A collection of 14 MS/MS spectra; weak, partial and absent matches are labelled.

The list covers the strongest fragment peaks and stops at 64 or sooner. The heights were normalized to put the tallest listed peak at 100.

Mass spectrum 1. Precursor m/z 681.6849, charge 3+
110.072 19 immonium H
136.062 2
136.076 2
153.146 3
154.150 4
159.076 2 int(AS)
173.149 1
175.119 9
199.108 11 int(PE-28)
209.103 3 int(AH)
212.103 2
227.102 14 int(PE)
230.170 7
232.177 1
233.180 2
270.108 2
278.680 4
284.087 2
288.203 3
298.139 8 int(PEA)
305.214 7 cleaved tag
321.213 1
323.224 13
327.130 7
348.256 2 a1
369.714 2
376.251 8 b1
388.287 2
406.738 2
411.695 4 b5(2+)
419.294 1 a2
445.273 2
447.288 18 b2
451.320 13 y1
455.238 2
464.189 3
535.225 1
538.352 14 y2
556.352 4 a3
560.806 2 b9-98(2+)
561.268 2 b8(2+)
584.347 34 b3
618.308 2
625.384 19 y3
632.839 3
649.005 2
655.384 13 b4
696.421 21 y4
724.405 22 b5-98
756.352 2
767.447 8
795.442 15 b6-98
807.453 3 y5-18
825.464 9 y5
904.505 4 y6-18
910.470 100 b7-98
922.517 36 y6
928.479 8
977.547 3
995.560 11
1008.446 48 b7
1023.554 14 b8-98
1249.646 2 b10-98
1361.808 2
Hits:
1. (+304.21)-AAHAS(+79.97)ADLPEASSK(+304.21) (prob. 99%)
Mass error: -0.1 ppm | Bond coverage: 12 of 13 | Protein match: Protein PRRC2B (PRRC2B, Q5JSZ5) | Species: Homo sapiens

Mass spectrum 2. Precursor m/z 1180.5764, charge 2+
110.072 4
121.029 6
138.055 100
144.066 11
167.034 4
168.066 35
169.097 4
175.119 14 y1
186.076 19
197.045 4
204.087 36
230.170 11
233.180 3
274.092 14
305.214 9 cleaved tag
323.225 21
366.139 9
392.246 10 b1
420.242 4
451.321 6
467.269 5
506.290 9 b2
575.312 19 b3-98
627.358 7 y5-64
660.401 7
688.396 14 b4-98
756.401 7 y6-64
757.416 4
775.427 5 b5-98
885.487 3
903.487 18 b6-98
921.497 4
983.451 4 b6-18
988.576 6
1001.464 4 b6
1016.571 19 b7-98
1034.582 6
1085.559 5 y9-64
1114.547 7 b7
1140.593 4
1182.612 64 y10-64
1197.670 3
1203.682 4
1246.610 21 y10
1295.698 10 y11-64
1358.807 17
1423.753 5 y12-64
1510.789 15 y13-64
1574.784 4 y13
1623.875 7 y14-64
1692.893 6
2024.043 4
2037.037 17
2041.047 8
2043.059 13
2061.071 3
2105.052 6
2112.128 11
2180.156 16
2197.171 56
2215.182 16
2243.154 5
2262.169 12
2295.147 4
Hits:
1. (+304.21)-SNS(+79.97)ISQIPSLEEM(+15.99)QQLR (prob. 98%)
Mass error: -1.4 ppm | Bond coverage: 6 of 16 | Protein match: TGF-beta-activated kinase 1 and MAP3K7-binding protein 2 (TAB2, Q9NYJ8) | Species: Homo sapiens

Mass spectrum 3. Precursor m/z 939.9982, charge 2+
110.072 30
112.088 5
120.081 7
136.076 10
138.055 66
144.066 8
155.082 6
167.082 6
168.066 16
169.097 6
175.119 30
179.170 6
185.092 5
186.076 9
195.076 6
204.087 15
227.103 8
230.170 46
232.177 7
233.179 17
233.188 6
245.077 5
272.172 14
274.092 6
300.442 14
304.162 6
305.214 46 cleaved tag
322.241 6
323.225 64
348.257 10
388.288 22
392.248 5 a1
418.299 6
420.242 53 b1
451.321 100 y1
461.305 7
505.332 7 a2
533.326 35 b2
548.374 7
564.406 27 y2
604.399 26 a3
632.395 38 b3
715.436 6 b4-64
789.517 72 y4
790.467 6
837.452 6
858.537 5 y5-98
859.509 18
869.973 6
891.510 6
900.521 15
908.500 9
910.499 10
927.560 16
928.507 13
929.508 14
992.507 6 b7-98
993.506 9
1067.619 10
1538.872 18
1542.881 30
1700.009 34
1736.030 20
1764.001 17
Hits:
1. (+304.21)-DLVM(+15.99)GSS(+79.97)PQLK(+304.21) (prob. 90%)
2. (+304.21)-DLVM(+15.99)GS(+79.97)SPQLK(+304.21) (prob. 5%)
Same sequence; the site is what is uncertain.
Mass error: -0.0 ppm | Bond coverage: 6 of 10 | Protein match: Ankyrin repeat domain-containing protein SOWAHC (SOWAHC, Q53LP3) | Species: Homo sapiens

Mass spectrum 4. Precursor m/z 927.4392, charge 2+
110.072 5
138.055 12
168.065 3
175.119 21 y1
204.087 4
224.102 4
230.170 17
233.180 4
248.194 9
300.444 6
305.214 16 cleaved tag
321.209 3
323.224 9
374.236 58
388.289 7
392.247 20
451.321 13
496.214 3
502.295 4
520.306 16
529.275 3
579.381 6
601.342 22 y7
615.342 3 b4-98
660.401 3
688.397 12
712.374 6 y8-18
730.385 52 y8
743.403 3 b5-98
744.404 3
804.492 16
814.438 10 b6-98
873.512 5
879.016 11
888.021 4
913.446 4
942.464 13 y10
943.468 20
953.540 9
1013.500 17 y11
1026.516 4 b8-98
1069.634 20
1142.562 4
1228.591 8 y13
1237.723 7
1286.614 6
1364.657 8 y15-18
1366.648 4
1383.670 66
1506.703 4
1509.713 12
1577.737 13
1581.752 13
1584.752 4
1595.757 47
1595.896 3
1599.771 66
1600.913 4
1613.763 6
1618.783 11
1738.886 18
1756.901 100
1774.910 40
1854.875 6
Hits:
1. (+304.21)-S(+79.97)PGSQAPDEGAGGALR (prob. 75%)
2. (+304.21)-SPGS(+79.97)QAPDEGAGGALR (prob. 10%)
Same sequence; the site is what is uncertain.
Protein match: Zinc finger protein GLI4 (GLI4, P10075) | Species: Homo sapiens

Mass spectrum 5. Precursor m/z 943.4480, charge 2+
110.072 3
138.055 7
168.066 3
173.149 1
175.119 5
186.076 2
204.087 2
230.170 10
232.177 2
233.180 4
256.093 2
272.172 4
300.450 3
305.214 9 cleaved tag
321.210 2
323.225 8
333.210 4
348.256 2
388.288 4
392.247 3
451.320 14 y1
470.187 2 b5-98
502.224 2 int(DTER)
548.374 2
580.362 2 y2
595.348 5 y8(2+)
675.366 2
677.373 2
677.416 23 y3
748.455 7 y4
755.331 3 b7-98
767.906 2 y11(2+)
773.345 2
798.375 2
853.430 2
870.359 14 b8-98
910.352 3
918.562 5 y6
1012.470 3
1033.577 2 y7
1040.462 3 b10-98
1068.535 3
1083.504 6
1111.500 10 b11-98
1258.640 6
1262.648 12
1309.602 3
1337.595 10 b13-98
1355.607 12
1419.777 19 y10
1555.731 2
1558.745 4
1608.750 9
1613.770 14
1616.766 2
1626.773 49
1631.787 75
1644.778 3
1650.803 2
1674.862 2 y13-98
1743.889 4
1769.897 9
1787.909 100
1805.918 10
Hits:
1. (+42.01)-AAS(+79.97)DTERDGLAPEK(+304.21) (prob. 99%)
Mass error: +1.2 ppm | Bond coverage: 9 of 13 | Protein match: Arginine/serine-rich coiled-coil protein 2 (RSRC2, Q7L4I2) | Species: Homo sapiens

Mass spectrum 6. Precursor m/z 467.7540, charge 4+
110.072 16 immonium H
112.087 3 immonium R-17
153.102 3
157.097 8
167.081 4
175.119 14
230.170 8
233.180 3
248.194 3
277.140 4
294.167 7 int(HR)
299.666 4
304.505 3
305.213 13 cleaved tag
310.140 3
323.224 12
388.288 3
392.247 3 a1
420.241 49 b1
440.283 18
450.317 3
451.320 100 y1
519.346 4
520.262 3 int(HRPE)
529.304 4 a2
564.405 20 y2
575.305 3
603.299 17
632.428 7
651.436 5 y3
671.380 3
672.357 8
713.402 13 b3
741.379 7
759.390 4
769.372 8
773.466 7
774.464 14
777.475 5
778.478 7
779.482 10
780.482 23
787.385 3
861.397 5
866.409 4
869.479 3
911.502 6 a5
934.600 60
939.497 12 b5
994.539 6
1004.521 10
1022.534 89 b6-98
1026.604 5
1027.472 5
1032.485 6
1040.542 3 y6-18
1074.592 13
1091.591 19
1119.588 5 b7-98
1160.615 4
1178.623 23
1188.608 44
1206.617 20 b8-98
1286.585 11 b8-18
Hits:
1. (+304.21)-DHRPET(+79.97)PSIK(+304.21) (prob. 85%)
2. (+304.21)-DHRPETPS(+79.97)IK(+304.21) (prob. 10%)
Same sequence; the site is what is uncertain.
Mass error: +1.0 ppm | Bond coverage: 6 of 9 | Protein match: PH and SEC7 domain-containing protein 3 (PSD3, Q9NYI0) | Species: Homo sapiens

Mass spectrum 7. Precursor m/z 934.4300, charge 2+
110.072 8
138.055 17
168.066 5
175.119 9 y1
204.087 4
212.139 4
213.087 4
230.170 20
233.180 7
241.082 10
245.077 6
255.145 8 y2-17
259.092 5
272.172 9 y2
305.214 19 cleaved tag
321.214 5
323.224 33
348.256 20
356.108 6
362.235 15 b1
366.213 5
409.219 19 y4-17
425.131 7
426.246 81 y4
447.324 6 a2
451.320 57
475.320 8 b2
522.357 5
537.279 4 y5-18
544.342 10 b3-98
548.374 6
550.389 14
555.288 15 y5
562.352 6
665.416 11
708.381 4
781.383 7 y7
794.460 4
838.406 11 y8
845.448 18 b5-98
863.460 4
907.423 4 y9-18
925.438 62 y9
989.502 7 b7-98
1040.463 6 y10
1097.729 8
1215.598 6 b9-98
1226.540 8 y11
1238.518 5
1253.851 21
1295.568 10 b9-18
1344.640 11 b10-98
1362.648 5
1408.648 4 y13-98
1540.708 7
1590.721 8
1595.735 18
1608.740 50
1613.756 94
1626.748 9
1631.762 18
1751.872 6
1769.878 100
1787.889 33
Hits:
1. (+304.21)-GLS(+79.97)WDSGPEEPGPR (prob. 99%)
Mass error: -1.0 ppm | Bond coverage: 11 of 13 | Protein match: Inositol 1,4,5-triphosphate receptor associated 1 (IRAG1, Q9Y6F6) | Species: Homo sapiens

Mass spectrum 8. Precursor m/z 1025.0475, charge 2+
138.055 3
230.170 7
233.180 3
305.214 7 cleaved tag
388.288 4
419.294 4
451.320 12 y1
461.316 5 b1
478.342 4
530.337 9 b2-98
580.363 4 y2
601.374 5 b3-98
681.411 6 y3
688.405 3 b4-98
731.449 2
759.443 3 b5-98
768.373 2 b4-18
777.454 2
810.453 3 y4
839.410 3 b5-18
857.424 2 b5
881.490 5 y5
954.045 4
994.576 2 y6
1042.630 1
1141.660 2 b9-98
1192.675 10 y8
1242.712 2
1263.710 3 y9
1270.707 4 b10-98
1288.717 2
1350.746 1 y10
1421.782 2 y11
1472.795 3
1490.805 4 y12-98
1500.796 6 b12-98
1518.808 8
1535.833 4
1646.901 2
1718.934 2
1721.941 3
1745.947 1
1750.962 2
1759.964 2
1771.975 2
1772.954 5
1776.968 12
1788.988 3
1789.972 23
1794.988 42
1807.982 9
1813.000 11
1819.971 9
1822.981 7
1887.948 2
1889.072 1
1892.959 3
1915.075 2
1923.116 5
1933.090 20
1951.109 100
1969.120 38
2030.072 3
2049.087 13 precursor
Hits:
1. (+304.21)-RS(+79.97)ASAPTLAETEK(+304.21) (prob. 99%)
Mass error: +0.2 ppm | Bond coverage: 11 of 12 | Protein match: Isoform 2 of Liprin-beta-1 (PPFIBP1, Q86W92-2) | Species: Homo sapiens

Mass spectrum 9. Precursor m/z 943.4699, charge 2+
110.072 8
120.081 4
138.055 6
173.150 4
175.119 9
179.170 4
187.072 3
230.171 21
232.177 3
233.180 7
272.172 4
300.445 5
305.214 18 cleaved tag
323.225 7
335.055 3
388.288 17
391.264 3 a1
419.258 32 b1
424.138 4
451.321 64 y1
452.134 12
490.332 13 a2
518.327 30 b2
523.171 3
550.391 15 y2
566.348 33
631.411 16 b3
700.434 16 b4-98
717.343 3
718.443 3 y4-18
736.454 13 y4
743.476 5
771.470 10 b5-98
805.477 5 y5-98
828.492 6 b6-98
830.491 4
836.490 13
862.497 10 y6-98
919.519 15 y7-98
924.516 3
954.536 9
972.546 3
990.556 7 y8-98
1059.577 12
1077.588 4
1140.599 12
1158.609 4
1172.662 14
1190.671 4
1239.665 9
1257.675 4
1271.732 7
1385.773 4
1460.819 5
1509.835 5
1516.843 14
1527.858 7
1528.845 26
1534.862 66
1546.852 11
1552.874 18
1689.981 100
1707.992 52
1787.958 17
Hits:
1. (+304.21)-NVLS(+79.97)AGGS(+79.97)GEVK(+304.21) (prob. 99%)
Mass error: +0.4 ppm | Bond coverage: 6 of 11 | Protein match: Serine/threonine-protein kinase Nek1 (NEK1, Q96PY6) | Species: Homo sapiens

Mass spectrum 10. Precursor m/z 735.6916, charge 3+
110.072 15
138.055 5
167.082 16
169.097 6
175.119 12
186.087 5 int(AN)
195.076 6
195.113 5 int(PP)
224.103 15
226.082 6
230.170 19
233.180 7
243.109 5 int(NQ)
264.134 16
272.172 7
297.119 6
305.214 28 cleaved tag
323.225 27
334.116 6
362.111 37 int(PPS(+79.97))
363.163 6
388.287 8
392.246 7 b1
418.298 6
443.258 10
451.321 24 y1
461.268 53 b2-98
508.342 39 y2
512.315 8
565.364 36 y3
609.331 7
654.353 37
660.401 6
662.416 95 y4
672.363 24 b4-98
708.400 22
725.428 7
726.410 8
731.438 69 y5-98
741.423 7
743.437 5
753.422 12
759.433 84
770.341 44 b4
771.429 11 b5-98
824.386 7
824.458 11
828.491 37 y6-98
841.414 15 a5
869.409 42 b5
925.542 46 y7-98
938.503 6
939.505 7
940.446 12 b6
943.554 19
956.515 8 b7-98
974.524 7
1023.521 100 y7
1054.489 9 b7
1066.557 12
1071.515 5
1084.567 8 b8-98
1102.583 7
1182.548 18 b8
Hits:
1. (+304.21)-SS(+79.97)PNVANQPPS(+79.97)PGGK(+304.21) (prob. 99%)
Mass error: +0.2 ppm | Bond coverage: 10 of 14 | Protein match: Afadin (AFDN, P55196) | Species: Homo sapiens

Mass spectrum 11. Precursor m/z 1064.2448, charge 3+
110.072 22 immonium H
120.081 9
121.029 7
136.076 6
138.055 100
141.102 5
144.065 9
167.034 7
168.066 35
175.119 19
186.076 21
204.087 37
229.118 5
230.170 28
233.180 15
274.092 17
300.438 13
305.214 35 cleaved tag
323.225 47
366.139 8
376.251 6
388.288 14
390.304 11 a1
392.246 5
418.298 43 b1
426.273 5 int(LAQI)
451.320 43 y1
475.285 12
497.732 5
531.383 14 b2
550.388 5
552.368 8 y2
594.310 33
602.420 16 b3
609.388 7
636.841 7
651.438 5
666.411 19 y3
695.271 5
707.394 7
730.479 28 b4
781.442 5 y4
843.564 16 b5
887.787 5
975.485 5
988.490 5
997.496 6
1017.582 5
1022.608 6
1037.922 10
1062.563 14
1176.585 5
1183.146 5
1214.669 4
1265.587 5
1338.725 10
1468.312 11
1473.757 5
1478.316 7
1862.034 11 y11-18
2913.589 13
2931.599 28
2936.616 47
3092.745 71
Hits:
1. (+304.21)-ILAQIT(+79.97)GTEHLK(+304.21)ESEADNTK(+304.21) (prob. 45%)
2. (+304.21)-ILAQITGTEHLK(+304.21)ES(+79.97)EADNTK(+304.21) (prob. 20%)
3. (+304.21)-ILAQITGT(+79.97)EHLK(+304.21)ESEADNTK(+304.21) (prob. 20%)
Same sequence; the site is what is uncertain.
Protein match: PDZ and LIM domain protein 5 (PDLIM5, Q96HC4) | Species: Homo sapiens

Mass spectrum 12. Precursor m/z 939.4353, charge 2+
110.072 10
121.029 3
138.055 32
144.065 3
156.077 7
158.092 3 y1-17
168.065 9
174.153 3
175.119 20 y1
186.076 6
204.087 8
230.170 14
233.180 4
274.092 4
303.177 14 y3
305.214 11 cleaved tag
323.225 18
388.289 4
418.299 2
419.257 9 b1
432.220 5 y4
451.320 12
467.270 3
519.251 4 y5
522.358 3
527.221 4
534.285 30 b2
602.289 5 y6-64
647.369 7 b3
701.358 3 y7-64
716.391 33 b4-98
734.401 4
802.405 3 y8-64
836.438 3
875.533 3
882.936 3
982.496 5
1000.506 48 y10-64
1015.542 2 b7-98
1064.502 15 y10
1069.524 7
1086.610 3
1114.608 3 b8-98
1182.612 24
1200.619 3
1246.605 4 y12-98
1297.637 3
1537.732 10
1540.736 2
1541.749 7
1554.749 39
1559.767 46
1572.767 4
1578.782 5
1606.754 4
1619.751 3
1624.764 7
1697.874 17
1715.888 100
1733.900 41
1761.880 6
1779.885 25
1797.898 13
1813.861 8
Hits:
1. (+304.21)-NDLS(+79.97)PTTVM(+15.99)SEGAR (prob. 95%)
Mass error: -0.1 ppm | Bond coverage: 8 of 13 | Protein match: Flavin reductase (NADPH) (BLVRB, P30043) | Species: Homo sapiens

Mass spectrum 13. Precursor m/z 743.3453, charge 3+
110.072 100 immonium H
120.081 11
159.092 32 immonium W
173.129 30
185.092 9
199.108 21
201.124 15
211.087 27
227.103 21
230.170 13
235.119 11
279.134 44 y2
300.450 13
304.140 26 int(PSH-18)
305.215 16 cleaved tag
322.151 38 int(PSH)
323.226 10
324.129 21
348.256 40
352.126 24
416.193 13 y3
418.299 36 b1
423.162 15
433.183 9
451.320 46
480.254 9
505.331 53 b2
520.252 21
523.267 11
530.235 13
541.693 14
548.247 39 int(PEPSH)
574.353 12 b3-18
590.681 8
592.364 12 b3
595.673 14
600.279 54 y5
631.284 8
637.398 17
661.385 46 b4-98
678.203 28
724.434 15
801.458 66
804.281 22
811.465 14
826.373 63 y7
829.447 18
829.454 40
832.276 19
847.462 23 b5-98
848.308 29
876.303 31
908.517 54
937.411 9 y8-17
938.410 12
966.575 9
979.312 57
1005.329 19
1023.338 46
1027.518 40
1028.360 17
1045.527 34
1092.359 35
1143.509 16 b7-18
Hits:
1. (+304.21)-LSSS(+79.97)WESLQPEPSHPY (prob. 90%)
2. (+304.21)-LSS(+79.97)SWESLQPEPSHPY (prob. 5%)
Same sequence; the site is what is uncertain.
Mass error: -0.8 ppm | Bond coverage: 7 of 15 | Protein match: Spectrin beta chain, erythrocytic (SPTB, P11277) | Species: Homo sapiens

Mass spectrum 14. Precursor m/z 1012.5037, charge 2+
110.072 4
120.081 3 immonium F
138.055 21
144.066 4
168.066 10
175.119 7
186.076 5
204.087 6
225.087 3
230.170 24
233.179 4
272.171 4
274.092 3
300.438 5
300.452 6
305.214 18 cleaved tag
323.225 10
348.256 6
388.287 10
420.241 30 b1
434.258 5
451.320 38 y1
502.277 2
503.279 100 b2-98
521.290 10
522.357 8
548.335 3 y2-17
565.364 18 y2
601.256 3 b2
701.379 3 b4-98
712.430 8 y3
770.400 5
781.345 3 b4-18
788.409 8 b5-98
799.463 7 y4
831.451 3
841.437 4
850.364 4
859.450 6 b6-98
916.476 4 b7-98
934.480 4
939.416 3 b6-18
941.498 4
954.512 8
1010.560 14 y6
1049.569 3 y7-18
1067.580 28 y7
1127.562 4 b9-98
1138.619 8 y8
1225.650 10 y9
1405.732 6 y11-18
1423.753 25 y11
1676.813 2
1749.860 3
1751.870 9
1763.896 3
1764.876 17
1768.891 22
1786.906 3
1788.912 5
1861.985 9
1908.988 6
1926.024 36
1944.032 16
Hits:
1. (+304.21)-DT(+79.97)PTSAGPNSFNK(+304.21) (prob. 99%)
Mass error: +1.0 ppm | Bond coverage: 10 of 12 | Protein match: PEST proteolytic signal-containing nuclear protein (PCNP, Q8WW12) | Species: Homo sapiens

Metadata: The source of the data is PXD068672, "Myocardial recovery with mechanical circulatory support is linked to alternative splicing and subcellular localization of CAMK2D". This one is from Homo sapiens. The study looks for molecular signatures of myocardial recovery after left ventricular assist device (LVAD) support in heart failure. Paired pre- and post-LVAD left ventricular samples from responders and non-responders, plus non-failing control hearts, were profiled by TMTpro quantitative proteomics and phosphoproteomics. The protein sample was treated with trypsin for digestion. The mass spectrometer was Q Exactive HF-X. Multiply charged fragments may be listed at their singly charged m/z, since the data were charge-deconvoluted.